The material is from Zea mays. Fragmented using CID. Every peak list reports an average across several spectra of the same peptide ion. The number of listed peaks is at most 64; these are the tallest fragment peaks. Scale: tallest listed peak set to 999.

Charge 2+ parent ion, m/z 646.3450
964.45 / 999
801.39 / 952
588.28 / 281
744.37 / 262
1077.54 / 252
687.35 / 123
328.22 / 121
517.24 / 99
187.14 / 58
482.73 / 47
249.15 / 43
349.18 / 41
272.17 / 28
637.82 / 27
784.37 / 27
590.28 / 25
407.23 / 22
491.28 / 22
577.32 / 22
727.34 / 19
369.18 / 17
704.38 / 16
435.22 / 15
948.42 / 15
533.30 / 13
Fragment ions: y2 +PR = 272.17; y4 +MN = 517.24; y5 +A = 588.28; y6 +V = 687.35; y7 +G = 744.37; y8 +G = 801.39; y9 +Y = 964.45; y9²⁺ = 482.73; y10 +I = 1077.54; b3 +TLI = 328.22; b4 +Y = 491.28; b7 +GGV = 704.38; y3-NH3 = 369.18; y7-NH3 = 727.34; y8-NH3 = 784.37; a2 = 187.14; prec-NH3²⁺ = 637.82
Proposed peptides:
* TLIYGGVAMNPR (99%)
Elemental formula: C57H94N16O16S
Monoisotopic mass: 1290.6754 Da
Explained intensity: 94%